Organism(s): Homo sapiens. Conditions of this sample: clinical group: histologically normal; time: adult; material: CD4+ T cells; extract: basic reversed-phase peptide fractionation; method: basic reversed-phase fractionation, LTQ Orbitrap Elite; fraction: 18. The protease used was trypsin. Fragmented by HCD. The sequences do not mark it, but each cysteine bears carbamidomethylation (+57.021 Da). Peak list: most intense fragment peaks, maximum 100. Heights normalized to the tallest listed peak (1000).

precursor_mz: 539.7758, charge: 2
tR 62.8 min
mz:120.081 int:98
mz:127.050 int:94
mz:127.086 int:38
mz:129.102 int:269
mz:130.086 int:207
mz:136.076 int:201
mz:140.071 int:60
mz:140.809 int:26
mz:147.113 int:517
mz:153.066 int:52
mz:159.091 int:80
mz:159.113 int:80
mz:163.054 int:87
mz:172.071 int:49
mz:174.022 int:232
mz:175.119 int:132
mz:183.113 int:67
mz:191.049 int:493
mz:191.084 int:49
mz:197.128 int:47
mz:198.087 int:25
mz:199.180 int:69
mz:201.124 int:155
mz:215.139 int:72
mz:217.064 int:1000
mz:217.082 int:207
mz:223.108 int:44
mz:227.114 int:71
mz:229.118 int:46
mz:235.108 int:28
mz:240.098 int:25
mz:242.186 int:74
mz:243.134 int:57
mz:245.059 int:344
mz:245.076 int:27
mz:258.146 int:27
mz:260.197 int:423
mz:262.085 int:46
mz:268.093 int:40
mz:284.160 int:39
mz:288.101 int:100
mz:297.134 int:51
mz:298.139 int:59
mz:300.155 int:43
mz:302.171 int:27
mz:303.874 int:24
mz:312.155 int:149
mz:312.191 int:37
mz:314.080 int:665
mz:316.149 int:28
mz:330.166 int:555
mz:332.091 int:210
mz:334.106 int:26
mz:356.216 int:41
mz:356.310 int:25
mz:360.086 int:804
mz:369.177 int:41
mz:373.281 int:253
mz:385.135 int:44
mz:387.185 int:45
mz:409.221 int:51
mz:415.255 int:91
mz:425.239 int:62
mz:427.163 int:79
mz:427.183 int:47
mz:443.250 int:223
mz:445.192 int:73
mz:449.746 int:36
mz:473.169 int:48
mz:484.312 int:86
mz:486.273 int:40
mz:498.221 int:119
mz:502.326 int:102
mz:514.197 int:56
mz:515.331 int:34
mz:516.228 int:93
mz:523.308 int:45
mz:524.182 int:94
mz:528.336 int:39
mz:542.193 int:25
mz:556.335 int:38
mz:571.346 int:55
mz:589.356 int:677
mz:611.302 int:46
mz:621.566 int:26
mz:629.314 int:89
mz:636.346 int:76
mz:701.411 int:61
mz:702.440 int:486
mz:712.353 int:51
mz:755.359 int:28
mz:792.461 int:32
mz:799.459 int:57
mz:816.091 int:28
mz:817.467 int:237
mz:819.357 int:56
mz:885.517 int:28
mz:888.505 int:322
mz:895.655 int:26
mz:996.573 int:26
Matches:
  (+43.01)-M(+15.99)ADLSELLK (99%)
Share of listed intensity explained: 45%
Source protein: Heme oxygenase 2 (HMOX2, P30519)
Residues: 30-38
Neutral mass: 1077.537 Da
Stretches of unproven order: none
Fragment ions:
129.102 y1-H2O
130.086 y1-NH3
147.113 y1
163.054 a1
191.049 b1
198.087 b2-CH4SO
242.186 y2-H2O
260.197 y2
262.085 b2
298.139 internal-DLS-H2O
300.155 internal-ADL
312.155 internal-LSE-H2O
316.149 internal-DLS
330.166 internal-LSE
356.216 internal-ELL
373.281 y3
387.185 internal-ADLS
443.250 internal-LSEL
445.192 internal-DLSE
484.312 y4-H2O
502.326 y4
571.346 y5-H2O
589.356 y5
702.440 y6
755.359 b7-CH4SO
799.459 y7-H2O
817.467 y7
819.357 b7
888.505 y8